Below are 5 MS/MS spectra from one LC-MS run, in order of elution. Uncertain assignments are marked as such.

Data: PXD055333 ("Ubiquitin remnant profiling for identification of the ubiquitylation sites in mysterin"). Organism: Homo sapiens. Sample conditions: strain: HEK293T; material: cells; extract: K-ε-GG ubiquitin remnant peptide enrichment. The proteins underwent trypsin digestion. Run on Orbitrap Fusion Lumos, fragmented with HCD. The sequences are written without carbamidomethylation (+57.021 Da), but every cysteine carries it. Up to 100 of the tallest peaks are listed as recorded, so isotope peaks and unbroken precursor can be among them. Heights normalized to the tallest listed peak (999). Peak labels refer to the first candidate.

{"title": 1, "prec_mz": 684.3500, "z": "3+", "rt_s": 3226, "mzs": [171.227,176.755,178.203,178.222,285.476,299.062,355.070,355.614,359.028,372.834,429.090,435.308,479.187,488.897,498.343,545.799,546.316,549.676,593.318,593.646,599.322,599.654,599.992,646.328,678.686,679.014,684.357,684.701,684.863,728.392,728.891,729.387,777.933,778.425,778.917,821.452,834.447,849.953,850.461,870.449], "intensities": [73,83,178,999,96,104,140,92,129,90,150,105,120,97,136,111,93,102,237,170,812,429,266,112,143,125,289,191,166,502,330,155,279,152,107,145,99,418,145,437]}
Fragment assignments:
ion	m/z
y15+++	599.322
y11++	728.392
y7+	870.449
y15+++ isotope	599.654
y14++	849.953
y11++ isotope	728.891
precursor+++	684.357
y12++	777.933
y15+++ 2nd isotope	599.992
y11++ 2nd isotope	729.387
y13++	821.452
y14++ isotope	850.461
precursor-NH3+++	678.686
y4+	498.343
precursor-NH3+++ isotope	679.014
b6-H2O+	479.187
Candidates, best first:
1. [Gln->pyro-Glu]-QGSPGSVSK[GG]QKPCDLPLR - 50%
2. [Gln->pyro-Glu]-QGSPGSVSKQK[GG]PCDLPLR - 35%
Same sequence; the site is what is uncertain.
Measured neutral mass: 2050.028 Da

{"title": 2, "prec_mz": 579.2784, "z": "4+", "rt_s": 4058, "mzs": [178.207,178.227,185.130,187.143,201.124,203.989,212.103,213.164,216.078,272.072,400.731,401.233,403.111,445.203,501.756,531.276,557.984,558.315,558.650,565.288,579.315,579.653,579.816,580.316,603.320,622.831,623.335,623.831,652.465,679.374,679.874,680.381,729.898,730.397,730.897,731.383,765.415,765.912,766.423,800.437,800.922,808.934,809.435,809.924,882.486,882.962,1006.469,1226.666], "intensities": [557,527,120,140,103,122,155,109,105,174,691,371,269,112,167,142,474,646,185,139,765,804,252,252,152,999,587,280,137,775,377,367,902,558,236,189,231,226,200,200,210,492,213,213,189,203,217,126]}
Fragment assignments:
ion	m/z
y9++	622.831
y11++	729.898
y10++	679.374
y6++	400.731
y9++ isotope	623.335
y11++ isotope	730.397
y13++	808.934
y10++ isotope	679.874
y6++ isotope	401.233
y10++ 2nd isotope	680.381
b3-NH3+	403.111
y11++ 2nd isotope	730.897
y12++	765.415
y12++ isotope	765.912
y13++ isotope	809.435
b2-NH3+	272.072
y4+	531.276
internal SK[GG]D	445.203
internal LS	201.124
Candidates, best first:
1. QCMMFSATLSK[GG]DIRPVCR - 90%
Modified residues: a diglycine remnant of ubiquitin on K11
Molecular formula: C95H160N30O29S4
Calculated mass: 2313.0850 Da
Precursor mass error: -0.2 ppm
Backbone bonds with an ion: 7 of 17
Measured neutral mass: 2313.084 Da

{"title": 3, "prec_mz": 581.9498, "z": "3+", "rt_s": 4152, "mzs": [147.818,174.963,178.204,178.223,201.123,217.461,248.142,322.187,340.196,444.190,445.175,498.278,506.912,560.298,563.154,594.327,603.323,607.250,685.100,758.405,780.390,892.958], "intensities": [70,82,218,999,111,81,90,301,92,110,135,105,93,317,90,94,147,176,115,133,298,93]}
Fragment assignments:
ion	m/z
y8++	560.298
y2+	322.187
y6+	780.390
b5-H2O+	607.250
b4-NH3+	445.175
b4-H2O+	444.190
a2+	248.142
Candidates, best first:
1. QFDAYPK[GG]TLEDFR - 90%
Modified residues: a diglycine remnant of ubiquitin on K7
Molecular formula: C79H114N20O25
Calculated mass: 1742.8264 Da
Precursor mass error: +0.7 ppm
Backbone bonds with an ion: 3 of 12
Measured neutral mass: 1742.828 Da

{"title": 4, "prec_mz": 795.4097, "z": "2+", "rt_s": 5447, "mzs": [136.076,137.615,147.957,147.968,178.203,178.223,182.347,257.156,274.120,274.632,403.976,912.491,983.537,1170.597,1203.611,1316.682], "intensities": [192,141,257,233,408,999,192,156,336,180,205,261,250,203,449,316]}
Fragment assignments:
ion	m/z
y10+	1203.611
b2+	274.120
y11+	1316.682
y7+	912.491
y8+	983.537
imm Y	136.076
Candidates, best first:
1. SWLGYAQGYLLYR - 90%
Modified residues: none
Molecular formula: C77H108N18O19
Calculated mass: 1588.8038 Da
Precursor mass error: +0.6 ppm
Backbone bonds with an ion: 4 of 12
Measured neutral mass: 1588.805 Da

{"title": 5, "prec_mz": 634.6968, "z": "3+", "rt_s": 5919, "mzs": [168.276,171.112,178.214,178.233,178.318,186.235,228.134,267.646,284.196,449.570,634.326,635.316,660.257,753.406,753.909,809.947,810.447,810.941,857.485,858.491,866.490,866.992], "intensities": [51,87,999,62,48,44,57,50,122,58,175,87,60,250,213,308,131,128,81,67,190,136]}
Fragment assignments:
ion	m/z
y13++	809.947
y12++	753.406
y12++ isotope	753.909
y14++	866.490
y14++ isotope	866.992
y13++ isotope	810.447
b3+	284.196
b2+	171.112
y7+	857.485
y7+ isotope	858.491
internal IN	228.134
Candidates, best first:
1. GLLINFIHHNWPSLLK - 90%
Modified residues: none
Molecular formula: C92H140N24O20
Calculated mass: 1901.0676 Da
Precursor mass error: +0.5 ppm
Backbone bonds with an ion: 4 of 15
Measured neutral mass: 1901.069 Da